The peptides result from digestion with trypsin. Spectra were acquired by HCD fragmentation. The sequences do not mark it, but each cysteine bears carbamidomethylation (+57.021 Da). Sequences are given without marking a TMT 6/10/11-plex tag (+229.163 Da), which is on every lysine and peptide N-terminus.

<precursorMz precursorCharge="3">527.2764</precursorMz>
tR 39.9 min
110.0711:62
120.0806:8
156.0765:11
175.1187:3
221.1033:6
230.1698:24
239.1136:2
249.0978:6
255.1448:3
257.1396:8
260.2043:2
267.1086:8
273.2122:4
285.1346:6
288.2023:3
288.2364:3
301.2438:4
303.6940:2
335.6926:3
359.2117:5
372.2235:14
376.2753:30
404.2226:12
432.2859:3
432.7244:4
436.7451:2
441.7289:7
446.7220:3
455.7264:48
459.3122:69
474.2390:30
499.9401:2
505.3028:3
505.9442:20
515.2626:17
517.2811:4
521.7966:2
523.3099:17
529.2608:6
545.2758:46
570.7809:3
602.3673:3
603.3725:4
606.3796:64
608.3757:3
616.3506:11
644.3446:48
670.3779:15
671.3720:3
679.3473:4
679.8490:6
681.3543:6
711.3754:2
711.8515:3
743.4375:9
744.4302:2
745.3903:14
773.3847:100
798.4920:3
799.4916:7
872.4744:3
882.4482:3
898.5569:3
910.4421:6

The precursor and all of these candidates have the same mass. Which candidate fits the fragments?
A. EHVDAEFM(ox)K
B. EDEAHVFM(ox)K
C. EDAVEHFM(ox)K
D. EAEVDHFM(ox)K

Option C: EDAVEHFM(ox)K.

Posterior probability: 0.99
Fragment matches: y1 at 376.28, y2 at 523.31, y3 at 670.38, y3^2 at 335.69, y4^2 at 404.22, b1 at 359.21, b2 at 474.24, b3 at 545.28, b4 at 644.34, b5 at 773.38, b6 at 910.44, b6^2 at 455.73, b7^2 at 529.26, y2-64 at 459.31, y2-18 at 505.30, y3-64 at 606.38, y3-64^2 at 303.69, y4-64 at 743.44, y4-64^2 at 372.22, b6-18^2 at 446.72, a3 at 517.28, a4 at 616.35, a5 at 745.39, a6 at 882.45, prec-64^3 at 505.94, int EH-28 at 239.11, int EH-18 at 249.10, int HF-28 at 257.14, int EH at 267.11, int HF at 285.13, imm H at 110.07, imm F at 120.08, intact tag at 230.17